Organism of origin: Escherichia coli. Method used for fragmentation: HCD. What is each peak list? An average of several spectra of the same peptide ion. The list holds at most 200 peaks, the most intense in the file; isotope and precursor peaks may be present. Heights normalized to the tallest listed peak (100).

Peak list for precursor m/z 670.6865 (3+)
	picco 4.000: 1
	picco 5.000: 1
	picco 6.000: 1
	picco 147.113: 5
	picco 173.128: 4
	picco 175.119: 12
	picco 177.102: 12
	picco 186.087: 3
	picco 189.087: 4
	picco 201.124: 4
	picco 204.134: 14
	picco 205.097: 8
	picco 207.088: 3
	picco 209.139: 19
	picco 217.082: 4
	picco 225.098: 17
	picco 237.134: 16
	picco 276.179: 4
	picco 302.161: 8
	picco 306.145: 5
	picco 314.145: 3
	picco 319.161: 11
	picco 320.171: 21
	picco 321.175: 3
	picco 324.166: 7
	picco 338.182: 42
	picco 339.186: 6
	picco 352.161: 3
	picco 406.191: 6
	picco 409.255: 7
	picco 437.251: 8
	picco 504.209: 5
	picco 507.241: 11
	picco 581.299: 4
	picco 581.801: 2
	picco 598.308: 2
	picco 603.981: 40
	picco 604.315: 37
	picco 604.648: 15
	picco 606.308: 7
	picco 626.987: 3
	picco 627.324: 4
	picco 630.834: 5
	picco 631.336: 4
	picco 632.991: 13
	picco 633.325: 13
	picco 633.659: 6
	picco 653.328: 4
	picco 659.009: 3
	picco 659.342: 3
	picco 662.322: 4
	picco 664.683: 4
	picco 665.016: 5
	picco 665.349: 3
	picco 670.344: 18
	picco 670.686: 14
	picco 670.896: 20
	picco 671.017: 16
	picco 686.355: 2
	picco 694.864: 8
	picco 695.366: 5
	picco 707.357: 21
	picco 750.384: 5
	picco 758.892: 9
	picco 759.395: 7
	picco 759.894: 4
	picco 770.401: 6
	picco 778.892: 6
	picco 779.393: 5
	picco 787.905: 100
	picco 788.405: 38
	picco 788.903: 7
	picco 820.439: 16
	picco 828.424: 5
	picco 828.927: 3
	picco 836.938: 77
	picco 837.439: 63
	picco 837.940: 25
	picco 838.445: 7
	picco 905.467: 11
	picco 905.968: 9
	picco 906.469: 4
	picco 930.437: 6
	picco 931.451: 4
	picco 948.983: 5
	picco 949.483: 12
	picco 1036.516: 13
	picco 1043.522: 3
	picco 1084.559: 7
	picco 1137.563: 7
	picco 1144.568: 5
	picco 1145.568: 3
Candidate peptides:
1. LSHVGQQVTLC(cam)GWVNRR 0.99
Mods: carbamidomethylation on C11
Molecular formula: C86H140N30O24S
Calculated monoisotopic mass: 2009.0377 Da
Backbone bonds with an ion: 9 of 16
Source protein: Aspartate--tRNA ligase (aspS, P21889)
Residues: 11-27
Species: Escherichia coli
Stretches of unproven order: T9-R16
Fragment matches:
ion	m/z
y1	175.119
y9++	581.299
y10++	630.834
y11++	694.864
y12++	758.892
y14++	836.938
y15++	905.467
y15+++	603.981
y16++	948.983
y16+++	632.991
b2	201.124
b3	338.182
b4	437.251
b7	750.384
y6-NH3	770.401
y7-NH3	930.437
y8-NH3	1043.522
y9-NH3	1144.568
y11-NH3++	686.355
y13-NH3++	778.892
y14-NH3++	828.424
b3-H2O	320.171
a2	173.128
a4	409.255
precursor-H2O+++	664.683
precursor+++	670.686
internal-GQQ	314.145
internal-SHV	324.166
b3-H2O isotope	321.175
b3 isotope	339.186
y9++ isotope	581.801
y15+++ isotope	604.315
y15+++ 2nd isotope	604.648
y10++ isotope	631.336
y16+++ isotope	633.325
y16+++ 2nd isotope	633.659
precursor-H2O+++ isotope	665.016
precursor-H2O+++ 2nd isotope	665.349
precursor+++ isotope	671.017
y11++ isotope	695.366
y12++ isotope	759.395
y12++ 2nd isotope	759.894
y13-NH3++ isotope	779.393
y14-NH3++ isotope	828.927
y14++ isotope	837.439
y14++ 2nd isotope	837.940
y14++ 3rd isotope	838.445
y15++ isotope	905.968
y15++ 2nd isotope	906.469
y7-NH3 isotope	931.451
y9-NH3 isotope	1145.568